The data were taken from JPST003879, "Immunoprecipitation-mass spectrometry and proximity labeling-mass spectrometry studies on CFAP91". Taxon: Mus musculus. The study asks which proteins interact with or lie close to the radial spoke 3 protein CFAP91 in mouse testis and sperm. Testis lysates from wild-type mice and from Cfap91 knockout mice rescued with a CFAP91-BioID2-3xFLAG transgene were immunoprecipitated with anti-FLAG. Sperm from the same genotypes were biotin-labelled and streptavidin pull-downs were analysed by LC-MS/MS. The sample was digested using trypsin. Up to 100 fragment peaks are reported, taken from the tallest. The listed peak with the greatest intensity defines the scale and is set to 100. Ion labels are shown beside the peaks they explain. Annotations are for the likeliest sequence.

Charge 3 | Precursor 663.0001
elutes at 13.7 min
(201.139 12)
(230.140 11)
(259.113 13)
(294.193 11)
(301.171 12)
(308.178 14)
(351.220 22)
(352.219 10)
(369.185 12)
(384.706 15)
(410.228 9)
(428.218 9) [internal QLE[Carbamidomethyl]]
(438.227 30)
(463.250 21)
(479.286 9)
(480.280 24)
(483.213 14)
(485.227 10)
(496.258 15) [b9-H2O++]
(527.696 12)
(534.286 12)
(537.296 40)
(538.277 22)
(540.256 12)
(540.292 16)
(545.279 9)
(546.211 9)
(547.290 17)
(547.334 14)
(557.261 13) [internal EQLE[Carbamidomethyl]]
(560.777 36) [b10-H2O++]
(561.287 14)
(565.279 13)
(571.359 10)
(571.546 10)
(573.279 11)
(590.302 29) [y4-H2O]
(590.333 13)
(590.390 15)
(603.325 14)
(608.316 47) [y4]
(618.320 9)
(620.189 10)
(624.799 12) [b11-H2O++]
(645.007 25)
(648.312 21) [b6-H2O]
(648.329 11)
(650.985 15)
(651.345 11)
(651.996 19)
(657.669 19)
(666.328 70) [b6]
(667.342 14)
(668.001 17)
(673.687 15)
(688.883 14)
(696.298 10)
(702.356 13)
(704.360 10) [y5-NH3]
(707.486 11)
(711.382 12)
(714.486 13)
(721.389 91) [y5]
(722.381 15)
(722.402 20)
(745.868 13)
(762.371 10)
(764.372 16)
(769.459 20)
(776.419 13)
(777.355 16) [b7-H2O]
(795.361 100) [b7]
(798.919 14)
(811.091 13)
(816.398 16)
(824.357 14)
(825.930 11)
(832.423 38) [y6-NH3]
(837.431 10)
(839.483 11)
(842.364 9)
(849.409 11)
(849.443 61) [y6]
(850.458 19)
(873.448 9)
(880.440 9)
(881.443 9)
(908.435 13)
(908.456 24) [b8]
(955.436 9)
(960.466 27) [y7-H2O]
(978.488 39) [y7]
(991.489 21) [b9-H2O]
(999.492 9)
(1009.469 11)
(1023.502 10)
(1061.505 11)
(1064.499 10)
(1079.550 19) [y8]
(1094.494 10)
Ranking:
1) HTQAVEELTEQLE[Carbamidomethyl]QFK (confidence 35%)
2) none of these (confidence 65%)
Measured neutral mass: 1985.978 Da